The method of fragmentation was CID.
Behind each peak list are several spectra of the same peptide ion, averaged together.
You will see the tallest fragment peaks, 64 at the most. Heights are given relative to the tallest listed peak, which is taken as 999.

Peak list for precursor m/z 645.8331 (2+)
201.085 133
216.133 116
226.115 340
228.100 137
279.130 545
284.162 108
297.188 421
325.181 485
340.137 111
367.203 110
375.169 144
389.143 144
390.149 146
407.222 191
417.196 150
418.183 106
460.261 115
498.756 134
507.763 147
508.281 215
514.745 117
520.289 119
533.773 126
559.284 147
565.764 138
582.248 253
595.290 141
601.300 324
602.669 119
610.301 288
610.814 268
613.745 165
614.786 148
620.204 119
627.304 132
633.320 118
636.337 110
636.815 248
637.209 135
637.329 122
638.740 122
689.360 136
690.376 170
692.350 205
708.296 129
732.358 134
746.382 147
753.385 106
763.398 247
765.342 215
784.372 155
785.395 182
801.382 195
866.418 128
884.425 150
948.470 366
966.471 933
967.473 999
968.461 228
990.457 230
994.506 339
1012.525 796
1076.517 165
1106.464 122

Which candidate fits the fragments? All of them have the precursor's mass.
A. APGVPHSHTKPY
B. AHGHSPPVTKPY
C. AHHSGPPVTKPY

APGVPHSHTKPY, candidate A. Matched b and y ions: 11 for A, 6 for B and 6 for C.

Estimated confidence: firm, 99%
Labelled peaks: {"b(3)": 226.115, "y(2)": 279.130, "a(4)": 297.188, "b(4)": 325.181, "internal HTK": 367.203, "y(3)": 407.222, "y(4)": 508.281, "b(6)": 559.284, "y(11)-H2O^2": 601.300, "y(11)^2": 610.301, "y(5)-H2O": 627.304, "p-H2O^2": 636.815, "p-NH3^2": 637.329, "y(6)": 732.358, "b(9)-H2O": 866.418, "b(9)": 884.425, "y(8)-H2O": 948.470, "y(8)": 966.471, "y(8) M+1": 967.473, "y(8) M+2": 968.461, "b(10)-H2O": 994.506, "b(10)": 1012.525}